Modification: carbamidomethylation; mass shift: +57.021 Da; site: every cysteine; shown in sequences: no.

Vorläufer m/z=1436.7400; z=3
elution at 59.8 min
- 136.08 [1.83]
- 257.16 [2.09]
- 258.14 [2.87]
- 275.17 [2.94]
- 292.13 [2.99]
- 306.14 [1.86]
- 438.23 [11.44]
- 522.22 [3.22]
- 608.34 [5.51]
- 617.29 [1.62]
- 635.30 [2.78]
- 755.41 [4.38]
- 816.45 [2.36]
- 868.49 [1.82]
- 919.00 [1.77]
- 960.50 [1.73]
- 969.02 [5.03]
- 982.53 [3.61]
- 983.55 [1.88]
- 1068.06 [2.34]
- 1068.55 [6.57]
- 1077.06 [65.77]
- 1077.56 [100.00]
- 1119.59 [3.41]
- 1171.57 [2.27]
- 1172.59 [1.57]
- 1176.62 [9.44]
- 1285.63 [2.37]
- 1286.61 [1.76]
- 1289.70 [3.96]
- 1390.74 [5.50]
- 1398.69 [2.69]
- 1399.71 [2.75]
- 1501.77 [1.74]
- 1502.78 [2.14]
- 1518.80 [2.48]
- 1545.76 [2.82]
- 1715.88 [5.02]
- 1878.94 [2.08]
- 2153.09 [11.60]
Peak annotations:
y19^2+ 13C 1077.56
y19^2+ 1077.06
y19 2153.09
y3 438.23
y10 1176.62
y19-NH3^2+ 1068.55
y5 608.34
y12 1390.74
y17^2+ 969.02
y6 755.41
y11 1289.70
y8 982.53
y9 1119.59
internal-YQ 292.13
y2 275.17
y2-NH3 258.14
y13 1518.80
y14^2+ 816.45
y19-H2O^2+ 1068.06
y13-NH3 13C 1502.78
y2-H2O 257.16
b32^2+ 1878.94
internal-TGF 306.14
Y immonium 136.08
y7 868.49
y13-NH3 1501.77
y17-NH3^2+ 960.50
Top candidate: NKSPMQHWRNSSLLRYRTDTGFLQTLGHNLFGIYQK isolated at M+1 - medium; else N[Deamidated]KSPMQHWRNSSLLRYRTDTGFLQTLGHNLFGIYQK - very low
Neutral mass: 4307.198 Da (M+1 peak)

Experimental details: Sample from Homo sapiens. Precursors were fragmented using HCD.